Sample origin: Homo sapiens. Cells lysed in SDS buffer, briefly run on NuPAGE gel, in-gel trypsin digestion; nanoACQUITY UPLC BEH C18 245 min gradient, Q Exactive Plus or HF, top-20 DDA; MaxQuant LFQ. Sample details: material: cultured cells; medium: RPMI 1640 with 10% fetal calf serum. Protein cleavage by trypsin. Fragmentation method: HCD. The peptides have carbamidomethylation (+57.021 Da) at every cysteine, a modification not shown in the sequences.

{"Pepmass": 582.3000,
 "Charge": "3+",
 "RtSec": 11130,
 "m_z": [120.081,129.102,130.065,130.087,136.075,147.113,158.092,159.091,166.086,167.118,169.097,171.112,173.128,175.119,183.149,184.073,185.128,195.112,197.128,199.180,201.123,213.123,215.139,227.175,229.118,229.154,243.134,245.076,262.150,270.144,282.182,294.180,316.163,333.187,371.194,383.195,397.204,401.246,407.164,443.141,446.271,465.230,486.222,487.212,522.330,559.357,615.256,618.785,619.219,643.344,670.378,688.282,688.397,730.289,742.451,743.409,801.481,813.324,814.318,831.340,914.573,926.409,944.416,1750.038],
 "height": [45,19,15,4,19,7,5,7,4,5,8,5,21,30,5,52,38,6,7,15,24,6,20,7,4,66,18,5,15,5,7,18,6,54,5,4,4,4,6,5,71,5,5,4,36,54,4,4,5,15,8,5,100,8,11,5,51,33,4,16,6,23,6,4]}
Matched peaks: y(1) +R at 175.119; y(2) +S at 262.150; y(3) +A at 333.187; y(4) +L at 446.271; y(5) +I at 559.357; y(6) +E at 688.397; y(7) +I at 801.481; y(7)^2+ at 401.246; y(8) +L at 914.573; b(2) +[Acetyl]-GL at 213.123; b(3) +G at 270.144; b(4) +T at 371.194; b(5) +D at 486.222; b(6) +E at 615.256; b(7) +D at 730.289; b(8) +T at 831.340; b(9) +L at 944.416; y(1)-NH3 at 158.092; y(3)-NH3 at 316.163; y(6)-H2O at 670.378; b(2)-H2O at 195.112; b(8)-H2O at 813.324; b(9)-H2O at 926.409; a(2) at 185.128; int LG at 171.112; int TL-H2O at 197.128; int LI-CO at 199.180; int TL at 215.139; int LI at 227.175; int IE at 243.134; int DE at 245.076
Sequence: [Acetyl]-GLGTDEDTLIEILASR
Certainty: 90%
Other candidates: none
Elemental formula: C74H125N19O29; Mass error: -6.2 ppm; Bond coverage: 14 of 15; Source protein: Annexin A1 (ANXA1, P04083); Residues: 129-144; Residues the ladder does not order: G1-L2